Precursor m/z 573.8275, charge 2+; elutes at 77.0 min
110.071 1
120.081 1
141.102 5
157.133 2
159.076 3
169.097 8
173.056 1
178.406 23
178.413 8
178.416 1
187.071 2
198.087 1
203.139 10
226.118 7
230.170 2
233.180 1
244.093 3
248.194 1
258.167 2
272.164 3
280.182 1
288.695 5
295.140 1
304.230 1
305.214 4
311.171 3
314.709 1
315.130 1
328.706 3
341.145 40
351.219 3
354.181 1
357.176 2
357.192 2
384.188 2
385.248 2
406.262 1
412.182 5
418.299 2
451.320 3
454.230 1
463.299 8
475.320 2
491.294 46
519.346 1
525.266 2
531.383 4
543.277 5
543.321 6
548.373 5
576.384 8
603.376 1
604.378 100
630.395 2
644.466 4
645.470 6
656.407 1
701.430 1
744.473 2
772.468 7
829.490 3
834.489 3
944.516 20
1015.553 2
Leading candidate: [TMTpro]-WLPAGDAL (confident)
Modified residues: a TMTpro tag on the N-terminus
Molecular formula: C48[13C]7H84N10[15N]2O14
Calculated monoisotopic mass: 1145.6405 Da
Explained intensity: 71%
Cleavages seen: 7 of 7
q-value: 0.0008
Species: Homo sapiens
Observed mass: 1145.640 Da
Specificity: one end was not made by the enzyme
Marked peaks:
604.38: b2
491.29: b1
341.15: int. PAGD
944.52: b6
203.14: y2
463.30: a1
576.38: a2
169.10: int. PA
226.12: int. PAG
772.47: b4
141.10: int. PA-CO
412.18: int. PAGDA
543.28: y6
305.21: cleaved tag
244.09: int. AGD
829.49: b5
159.08: int. DA-CO
525.27: y6-H2O
744.47: a4
187.07: int. DA
1015.55: b7
357.18: y4-H2O
315.13: int. AGDA
173.06: int. GD
701.43: b3

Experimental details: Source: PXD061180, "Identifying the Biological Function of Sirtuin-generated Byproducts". The analysed material came from Homo sapiens. Conditions of this sample: strain: HCT116; material: cell lysate; extract: soluble fraction after 48-58 °C heat gradient; multiplexed treatments: water control, O-acetyl-ADP-ribose, ADP-ribose, nicotinamide, NAD, AMP (1 mM each). Protease: trypsin. Run on Orbitrap Fusion Lumos, fragmented with HCD.